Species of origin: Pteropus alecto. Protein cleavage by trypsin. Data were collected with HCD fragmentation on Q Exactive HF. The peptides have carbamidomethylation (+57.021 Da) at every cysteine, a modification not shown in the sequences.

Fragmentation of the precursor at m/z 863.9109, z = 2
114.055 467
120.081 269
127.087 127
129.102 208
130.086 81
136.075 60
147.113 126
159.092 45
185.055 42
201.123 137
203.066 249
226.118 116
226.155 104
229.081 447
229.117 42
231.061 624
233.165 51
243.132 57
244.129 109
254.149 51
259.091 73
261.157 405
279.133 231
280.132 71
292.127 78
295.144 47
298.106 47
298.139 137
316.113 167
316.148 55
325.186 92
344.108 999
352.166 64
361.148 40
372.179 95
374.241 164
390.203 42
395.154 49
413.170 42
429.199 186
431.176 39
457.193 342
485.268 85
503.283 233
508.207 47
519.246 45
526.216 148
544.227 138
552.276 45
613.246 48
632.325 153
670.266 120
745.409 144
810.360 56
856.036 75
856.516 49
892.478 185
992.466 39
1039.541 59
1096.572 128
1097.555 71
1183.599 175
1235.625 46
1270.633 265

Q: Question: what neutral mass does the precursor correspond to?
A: The calculation (m/z − 1.00728) × 2 returns 1725.807 Da.

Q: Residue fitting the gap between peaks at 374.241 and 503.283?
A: Between the peaks lies a gap of 129.042, matching glutamate (E), for which the residue mass is 129.043.

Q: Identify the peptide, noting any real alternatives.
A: (+42.01)-ADDLSSGFFLEELNK (high, 99%)

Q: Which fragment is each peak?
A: y1 at 147.113, y2 at 261.157, y3 at 374.241, y4 at 503.283, y5 at 632.325, y6 at 745.409, y7 at 892.478, y8 at 1039.541, y9 at 1096.572, y10 at 1183.599, y11 at 1270.633, b1 at 114.055, b2 at 229.081, b3 at 344.108, b4 at 457.193, b5 at 544.227, y1-H2O at 129.102, y1-NH3 at 130.086, y2-NH3 at 244.129, y4-H2O at 485.268, b5-H2O at 526.216, b6-H2O at 613.246, b7-H2O at 670.266, a3 at 316.113, a4 at 429.199, int LS at 201.123, int DD-CO at 203.066, int DL at 229.117, int DD at 231.061, int LE at 243.132, int EE at 259.091, int SGF at 292.127, int FF at 295.144, int DLS-H2O at 298.139, int DLS at 316.148, int GFF at 352.166, int LEE at 372.179, int FLE at 390.203, int DDLS at 431.176, int FLEE at 519.246, imm. F at 120.081